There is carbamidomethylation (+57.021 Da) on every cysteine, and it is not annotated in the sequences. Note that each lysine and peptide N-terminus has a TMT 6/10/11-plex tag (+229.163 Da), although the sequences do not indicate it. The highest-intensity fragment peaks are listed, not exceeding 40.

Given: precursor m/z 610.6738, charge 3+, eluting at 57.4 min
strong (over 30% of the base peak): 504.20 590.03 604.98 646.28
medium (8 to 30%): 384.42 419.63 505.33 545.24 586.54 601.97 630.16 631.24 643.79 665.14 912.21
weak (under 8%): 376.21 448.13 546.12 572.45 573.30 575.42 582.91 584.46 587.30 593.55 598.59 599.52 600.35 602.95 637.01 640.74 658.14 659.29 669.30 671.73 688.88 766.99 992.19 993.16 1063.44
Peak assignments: 545.24 = y5 | 658.14 = y6 +I | 1063.44 = y10 | 665.14 = y12^2 +EH | 630.16 = b4 | 384.42 = b5^2 +H | 419.63 = b6^2 +A | 448.13 = b7^2 +G | 586.54 = b9^2 +NY | 643.79 = b10^2 +I | 671.73 = b11^2 +G | 546.12 = y5 isotope
Peptide call: SAIEHAGNYIGISLR
Confidence in the match: 99%
Next best: -
Modified residues: only the fixed ones
Error: -0.1 ppm
Matched intensity: 23%
Neutral mass: 1829.000 Da

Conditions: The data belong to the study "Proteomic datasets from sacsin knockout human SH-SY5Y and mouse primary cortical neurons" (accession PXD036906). The biological material was derived from Mus musculus. The peptides come from proteins digested with trypsin. These are CID spectra. Fragment tolerance: 0.5 m/z.